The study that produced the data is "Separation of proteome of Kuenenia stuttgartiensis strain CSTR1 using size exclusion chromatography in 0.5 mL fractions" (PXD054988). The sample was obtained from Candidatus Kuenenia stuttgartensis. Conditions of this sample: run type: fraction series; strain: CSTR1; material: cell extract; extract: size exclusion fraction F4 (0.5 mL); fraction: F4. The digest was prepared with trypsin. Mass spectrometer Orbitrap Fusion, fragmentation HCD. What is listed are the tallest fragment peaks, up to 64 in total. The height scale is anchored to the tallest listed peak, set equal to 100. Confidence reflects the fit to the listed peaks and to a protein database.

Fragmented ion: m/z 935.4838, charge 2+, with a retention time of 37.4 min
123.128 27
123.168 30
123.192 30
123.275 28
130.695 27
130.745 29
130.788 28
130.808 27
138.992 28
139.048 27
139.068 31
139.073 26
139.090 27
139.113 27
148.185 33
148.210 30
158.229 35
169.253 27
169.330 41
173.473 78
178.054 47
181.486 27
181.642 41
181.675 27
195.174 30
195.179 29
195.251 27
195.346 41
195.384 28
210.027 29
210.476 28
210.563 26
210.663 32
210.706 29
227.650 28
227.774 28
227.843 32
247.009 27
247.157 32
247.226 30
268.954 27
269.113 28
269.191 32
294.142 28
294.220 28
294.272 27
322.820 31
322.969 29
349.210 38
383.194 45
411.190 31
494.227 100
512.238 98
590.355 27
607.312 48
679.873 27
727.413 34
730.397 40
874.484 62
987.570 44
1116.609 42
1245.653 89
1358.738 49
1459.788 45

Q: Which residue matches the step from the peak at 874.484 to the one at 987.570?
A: Measured gap 113.086 versus residue mass 113.084: a match to leucine or isoleucine (L/I).

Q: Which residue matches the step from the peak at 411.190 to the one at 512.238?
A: The two peaks differ by 101.048; this matches threonine (T), residue mass 101.048.

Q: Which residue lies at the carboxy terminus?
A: Lysine, written K.

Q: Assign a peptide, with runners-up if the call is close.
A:
1. [Gln->pyro-Glu]-QDAITLEEIFHQITTK [secure, 99%]

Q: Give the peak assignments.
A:
| m/z | ion |
|---|---|
| 494.227 | b5-H2O |
| 512.238 | b5 |
| 1245.653 | y10 |
| 874.484 | y7 |
| 1358.738 | y11 |
| 607.312 | b6-H2O |
| 1459.788 | y12 |
| 383.194 | a4 |
| 987.570 | y8 |
| 1116.609 | y9 |
| 730.397 | y12++ |
| 349.210 | y3 |
| 727.413 | y6 |
| 411.190 | b4 |
| 590.355 | y5 |
| 679.873 | y11++ |

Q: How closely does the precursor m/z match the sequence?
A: The error is +0.6 ppm, given a calculated m/z of 935.4833.

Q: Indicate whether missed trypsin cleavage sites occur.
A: None.

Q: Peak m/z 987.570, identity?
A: The signal at m/z 987.570 corresponds to y8, namely the last 8 residues (IFHQITTK), charge 1+.

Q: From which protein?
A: Putative ABC-type transport system (ATPase component) (KsCSTR_20420, Q1Q2T1, Kuenenia stuttgartiensis), residues 293 to 308.